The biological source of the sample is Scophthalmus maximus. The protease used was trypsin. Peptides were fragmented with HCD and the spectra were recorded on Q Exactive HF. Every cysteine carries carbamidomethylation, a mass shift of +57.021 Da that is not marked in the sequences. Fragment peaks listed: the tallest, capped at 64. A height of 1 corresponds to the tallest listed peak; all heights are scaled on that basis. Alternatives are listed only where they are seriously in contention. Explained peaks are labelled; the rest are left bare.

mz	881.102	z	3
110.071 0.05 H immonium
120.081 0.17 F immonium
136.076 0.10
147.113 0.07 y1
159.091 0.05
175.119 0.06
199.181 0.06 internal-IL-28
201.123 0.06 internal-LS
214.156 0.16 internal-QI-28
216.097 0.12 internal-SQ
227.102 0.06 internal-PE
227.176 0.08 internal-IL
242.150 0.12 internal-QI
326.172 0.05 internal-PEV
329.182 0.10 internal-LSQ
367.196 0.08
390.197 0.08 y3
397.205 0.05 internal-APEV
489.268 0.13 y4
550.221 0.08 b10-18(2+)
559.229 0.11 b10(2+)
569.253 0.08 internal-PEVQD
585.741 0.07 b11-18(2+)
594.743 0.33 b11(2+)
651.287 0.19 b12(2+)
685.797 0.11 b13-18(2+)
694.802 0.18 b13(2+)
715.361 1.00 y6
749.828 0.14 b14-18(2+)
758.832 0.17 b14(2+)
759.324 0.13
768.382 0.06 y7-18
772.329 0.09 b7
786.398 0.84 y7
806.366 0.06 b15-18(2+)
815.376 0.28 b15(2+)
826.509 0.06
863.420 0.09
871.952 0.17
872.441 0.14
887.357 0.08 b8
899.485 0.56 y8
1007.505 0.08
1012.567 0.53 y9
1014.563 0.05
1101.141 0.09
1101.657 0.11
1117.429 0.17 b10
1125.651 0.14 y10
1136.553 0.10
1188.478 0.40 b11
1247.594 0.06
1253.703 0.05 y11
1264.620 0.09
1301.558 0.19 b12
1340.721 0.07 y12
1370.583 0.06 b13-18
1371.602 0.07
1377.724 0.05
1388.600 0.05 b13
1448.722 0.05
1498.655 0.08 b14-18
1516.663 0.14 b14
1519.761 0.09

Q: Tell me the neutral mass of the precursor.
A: Evaluating 3 × (m/z − 1.00728) gives 2640.284 Da.

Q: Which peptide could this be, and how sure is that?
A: DDHSFGLDTEALSQILLAPEVQDK, very strong, 99%